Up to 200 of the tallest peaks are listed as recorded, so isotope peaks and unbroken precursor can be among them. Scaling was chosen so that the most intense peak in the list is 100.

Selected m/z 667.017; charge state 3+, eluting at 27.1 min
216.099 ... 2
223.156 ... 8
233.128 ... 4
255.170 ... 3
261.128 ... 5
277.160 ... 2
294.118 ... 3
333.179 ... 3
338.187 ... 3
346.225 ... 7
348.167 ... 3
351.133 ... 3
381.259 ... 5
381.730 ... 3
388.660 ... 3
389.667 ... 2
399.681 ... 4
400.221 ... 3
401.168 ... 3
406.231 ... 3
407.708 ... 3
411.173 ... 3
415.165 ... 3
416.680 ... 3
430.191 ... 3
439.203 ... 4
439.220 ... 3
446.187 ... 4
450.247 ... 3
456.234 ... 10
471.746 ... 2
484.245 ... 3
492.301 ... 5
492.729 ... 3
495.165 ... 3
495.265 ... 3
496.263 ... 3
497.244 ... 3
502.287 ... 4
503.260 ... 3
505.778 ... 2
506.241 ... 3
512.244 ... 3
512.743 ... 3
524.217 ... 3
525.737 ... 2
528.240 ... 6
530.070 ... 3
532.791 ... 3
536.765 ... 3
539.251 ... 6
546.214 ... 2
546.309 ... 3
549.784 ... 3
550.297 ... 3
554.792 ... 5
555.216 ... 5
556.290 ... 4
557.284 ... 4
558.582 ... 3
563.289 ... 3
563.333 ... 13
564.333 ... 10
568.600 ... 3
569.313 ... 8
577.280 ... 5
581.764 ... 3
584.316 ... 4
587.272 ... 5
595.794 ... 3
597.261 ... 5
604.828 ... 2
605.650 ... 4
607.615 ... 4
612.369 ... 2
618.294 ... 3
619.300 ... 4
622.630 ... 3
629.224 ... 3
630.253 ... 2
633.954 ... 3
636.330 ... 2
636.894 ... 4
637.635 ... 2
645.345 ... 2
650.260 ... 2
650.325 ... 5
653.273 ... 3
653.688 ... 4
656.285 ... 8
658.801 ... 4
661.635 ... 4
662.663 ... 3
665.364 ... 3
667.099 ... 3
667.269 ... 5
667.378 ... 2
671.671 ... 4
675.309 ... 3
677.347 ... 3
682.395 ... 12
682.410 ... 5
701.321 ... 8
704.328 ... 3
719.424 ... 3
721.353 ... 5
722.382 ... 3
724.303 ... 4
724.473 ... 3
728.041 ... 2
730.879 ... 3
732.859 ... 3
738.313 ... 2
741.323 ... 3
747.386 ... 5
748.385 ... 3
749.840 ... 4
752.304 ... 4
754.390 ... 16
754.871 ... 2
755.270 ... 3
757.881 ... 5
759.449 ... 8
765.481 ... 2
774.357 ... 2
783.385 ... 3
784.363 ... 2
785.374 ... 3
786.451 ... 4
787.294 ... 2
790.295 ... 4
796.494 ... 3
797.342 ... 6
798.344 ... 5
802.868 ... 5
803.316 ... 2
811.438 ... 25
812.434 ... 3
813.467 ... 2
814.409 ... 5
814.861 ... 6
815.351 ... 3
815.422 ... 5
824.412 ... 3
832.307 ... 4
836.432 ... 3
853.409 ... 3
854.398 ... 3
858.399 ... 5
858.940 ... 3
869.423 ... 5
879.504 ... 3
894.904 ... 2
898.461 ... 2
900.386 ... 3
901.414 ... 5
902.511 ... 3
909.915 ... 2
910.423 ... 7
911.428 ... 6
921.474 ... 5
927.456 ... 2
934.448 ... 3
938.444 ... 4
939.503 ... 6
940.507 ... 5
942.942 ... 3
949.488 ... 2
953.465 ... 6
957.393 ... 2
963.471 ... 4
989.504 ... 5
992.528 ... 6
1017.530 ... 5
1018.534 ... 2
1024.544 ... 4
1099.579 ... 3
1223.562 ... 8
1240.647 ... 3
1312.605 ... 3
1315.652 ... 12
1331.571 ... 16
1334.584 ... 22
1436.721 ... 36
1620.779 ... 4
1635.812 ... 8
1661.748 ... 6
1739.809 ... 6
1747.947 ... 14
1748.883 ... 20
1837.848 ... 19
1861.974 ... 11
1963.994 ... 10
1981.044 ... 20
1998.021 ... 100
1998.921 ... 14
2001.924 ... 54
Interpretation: HLLQAPVDDAQEILH(cam)SR - 70%
Precursor neutral mass: 1998.029 Da
Ions assigned: y3 456.234, y4 569.313, y5 682.395, y6 811.438, y6 2+ 406.231, y7 939.503, y8 2+ 505.778, y9 2+ 563.289, y12 1436.721, y13 2+ 754.390, y14 1635.812, y15 1748.883, y16 1861.974, b4 492.301, b5 563.333, b7 759.449, b9 989.504, b9 2+ 495.265, y3-NH3 439.203, y5-NH3 665.364, y7-H2O 921.474, y8-H2O 992.528, y10-NH3 1223.562, b3-H2O 346.225, b5-NH3 546.309, b12-H2O 2+ 650.325, a2 223.156, internal-VDDA 401.168, internal-EILH(cam) 550.297, b5 M+1 564.333, y6 M+1 812.434, y7 M+1 940.507

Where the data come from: Source species: Mus musculus. Proteins interacting with YBX1 were immunoprecipitated from total lysate of mouse bone marrow myeloma cells using a YBX1 antibody and identified by mass spectrometry. Recorded for this sample: material: bone marrow myeloma cells; treatment: immunoprecipitation with anti-YBX1 antibody; extract: YBX1 immunoprecipitate, in-gel trypsin digest. The digesting enzyme was trypsin. MS/MS on Q Exactive HF, fragmentation by CID.